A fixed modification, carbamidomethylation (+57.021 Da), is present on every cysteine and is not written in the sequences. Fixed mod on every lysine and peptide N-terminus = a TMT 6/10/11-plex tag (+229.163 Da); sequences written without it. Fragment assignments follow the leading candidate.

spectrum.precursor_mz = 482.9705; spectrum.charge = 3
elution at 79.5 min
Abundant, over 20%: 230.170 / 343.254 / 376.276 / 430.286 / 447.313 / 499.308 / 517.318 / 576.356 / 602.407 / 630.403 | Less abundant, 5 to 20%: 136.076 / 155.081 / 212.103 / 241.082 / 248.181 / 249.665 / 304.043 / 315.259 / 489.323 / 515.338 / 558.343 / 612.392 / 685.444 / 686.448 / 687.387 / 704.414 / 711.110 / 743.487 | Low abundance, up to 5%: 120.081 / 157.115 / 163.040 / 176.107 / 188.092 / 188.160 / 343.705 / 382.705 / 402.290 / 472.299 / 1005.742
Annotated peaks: cleaved tag (230.17), a1 (315.26), b1 (343.25), y4-H2O++ (343.71), y1 (376.28), a2 (402.29), b2 (430.29), y2 (447.31), a3 (489.32), b3-H2O (499.31), b3 (517.32), y3-H2O (558.34), y3 (576.36), a4 (602.41), b4-H2O (612.39), b4 (630.40), y4-NH3 (687.39), y4 (704.41), b5 (743.49)
Best match: ISSLLQEAK (high)
Modifications: only the fixed ones; Elemental formula: C59[13C]8H117N13[15N]2O19; Monoisotopic mass: 1445.8859 Da; Organism: Mus musculus

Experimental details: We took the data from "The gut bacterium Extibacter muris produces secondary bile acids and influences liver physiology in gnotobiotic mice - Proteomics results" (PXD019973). Sample from Mus musculus. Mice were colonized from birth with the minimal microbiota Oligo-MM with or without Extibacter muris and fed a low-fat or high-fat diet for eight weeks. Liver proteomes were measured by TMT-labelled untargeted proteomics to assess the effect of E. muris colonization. Liver lysed in urea/CHAPS buffer, desalted, TMT-10-plex labelled; nano-UPLC (C18, 150 min gradient) on Q Exactive HF; search against mouse UniProt in ProteomeDiscoverer 2.2. Peptides were generated by digestion with trypsin. MS instrument: Q Exactive HF.